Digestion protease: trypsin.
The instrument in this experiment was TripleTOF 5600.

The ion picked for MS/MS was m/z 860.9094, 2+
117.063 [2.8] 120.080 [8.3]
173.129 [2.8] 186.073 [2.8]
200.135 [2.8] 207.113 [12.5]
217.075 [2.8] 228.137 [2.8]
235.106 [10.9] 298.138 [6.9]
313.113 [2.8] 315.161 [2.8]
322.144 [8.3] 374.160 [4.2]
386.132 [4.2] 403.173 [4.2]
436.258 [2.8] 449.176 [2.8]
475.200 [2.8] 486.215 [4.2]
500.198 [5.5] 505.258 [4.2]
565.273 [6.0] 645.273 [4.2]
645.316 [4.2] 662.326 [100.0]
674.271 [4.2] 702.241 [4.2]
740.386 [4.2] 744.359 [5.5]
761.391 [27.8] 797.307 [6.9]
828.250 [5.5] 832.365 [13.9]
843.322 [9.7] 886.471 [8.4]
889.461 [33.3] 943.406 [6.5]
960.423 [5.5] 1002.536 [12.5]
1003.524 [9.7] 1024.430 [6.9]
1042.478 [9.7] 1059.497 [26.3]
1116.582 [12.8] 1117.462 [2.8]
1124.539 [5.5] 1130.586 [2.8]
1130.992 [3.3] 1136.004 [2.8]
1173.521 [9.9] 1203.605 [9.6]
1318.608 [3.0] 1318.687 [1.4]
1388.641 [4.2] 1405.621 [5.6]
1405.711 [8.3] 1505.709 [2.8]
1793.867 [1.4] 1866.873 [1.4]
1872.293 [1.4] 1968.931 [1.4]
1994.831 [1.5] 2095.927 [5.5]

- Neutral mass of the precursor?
  Result 1719.804 Da; calc: (m/z − 1.00728) × 2.

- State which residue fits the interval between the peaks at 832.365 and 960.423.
  The spacing of 128.058 matches glutamine (Q), whose residue mass is 128.059.

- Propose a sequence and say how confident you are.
  * DTVSDSNIQVPEFNR, probability 0.99

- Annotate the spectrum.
  m/z 565.273: y4
m/z 662.326: y5
m/z 761.391: y6
m/z 889.461: y7
m/z 1002.536: y8
m/z 1116.582: y9
m/z 1203.605: y10
m/z 832.365: b8
m/z 960.423: b9
m/z 1059.497: b10
m/z 744.359: y6-NH3
m/z 1388.641: y12-NH3
m/z 298.138: b3-H2O
m/z 500.198: b5-H2O
m/z 943.406: b9-NH3
m/z 1042.478: b10-NH3
m/z 120.080: immonium F

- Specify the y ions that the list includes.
  y4, y5, y6, y7, y8, y9 and y10.

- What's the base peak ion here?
  What appears at m/z 662.326 is y5, namely the last 5 residues (PEFNR), charge 1+.

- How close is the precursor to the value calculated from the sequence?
  The calculated m/z comes out at 860.9105, for an error of -1.2 ppm.

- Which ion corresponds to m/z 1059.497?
  m/z 1059.497 is due to b10, that is, the first 10 residues (DTVSDSNIQV), charge 1+.